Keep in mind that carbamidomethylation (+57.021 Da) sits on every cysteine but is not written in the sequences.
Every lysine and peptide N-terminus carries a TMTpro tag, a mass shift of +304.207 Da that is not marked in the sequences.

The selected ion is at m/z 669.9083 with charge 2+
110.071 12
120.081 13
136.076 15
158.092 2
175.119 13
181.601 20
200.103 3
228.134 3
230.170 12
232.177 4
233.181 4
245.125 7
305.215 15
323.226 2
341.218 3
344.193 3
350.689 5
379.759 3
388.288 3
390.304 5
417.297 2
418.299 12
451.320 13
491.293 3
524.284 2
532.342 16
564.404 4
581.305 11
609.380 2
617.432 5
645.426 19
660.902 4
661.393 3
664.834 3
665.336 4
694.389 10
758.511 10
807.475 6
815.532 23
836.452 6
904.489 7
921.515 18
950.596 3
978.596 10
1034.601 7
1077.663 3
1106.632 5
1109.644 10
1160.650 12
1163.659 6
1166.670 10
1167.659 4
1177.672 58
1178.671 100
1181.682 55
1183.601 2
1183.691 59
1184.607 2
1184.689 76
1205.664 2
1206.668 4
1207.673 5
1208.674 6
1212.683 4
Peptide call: LNLIGYVSR (confident, 99%)
Elemental formula: C55[13C]7H104N14[15N]2O16 | Calculated monoisotopic mass: 1337.7992 Da | Protein match: Biliverdin reductase A (Blvra, Q9CY64) | Location: 36-44 | Organism: Mus musculus | Neutral mass: 1337.802 Da | Specificity: one end was not made by the enzyme
Peaks accounted for: 136.076 Imm-Y; 158.092 y1-NH3; 175.119 y1; 245.125 y2-NH3; 305.215 cleaved tag; 341.218 int. NLI; 344.193 y3-NH3; 390.304 a1; 418.299 b1; 524.284 y4; 532.342 b2; 581.305 y5; 617.432 a3; 645.426 b3; 660.902 parent-H2O²⁺; 661.393 parent-NH3²⁺; 694.389 y6; 758.511 b4; 807.475 y7; 815.532 b5; 904.489 y8-NH3; 921.515 y8; 950.596 a6; 978.596 b6; 1077.663 b7

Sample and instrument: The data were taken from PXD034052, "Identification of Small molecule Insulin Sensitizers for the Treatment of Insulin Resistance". This one is from Mus musculus. Experimental condition: multiplex: pooled TMTpro-16plex channels of mixed experimental conditions. Protease for the digest: trypsin. Precursors were fragmented using HCD; instrument: Orbitrap Eclipse.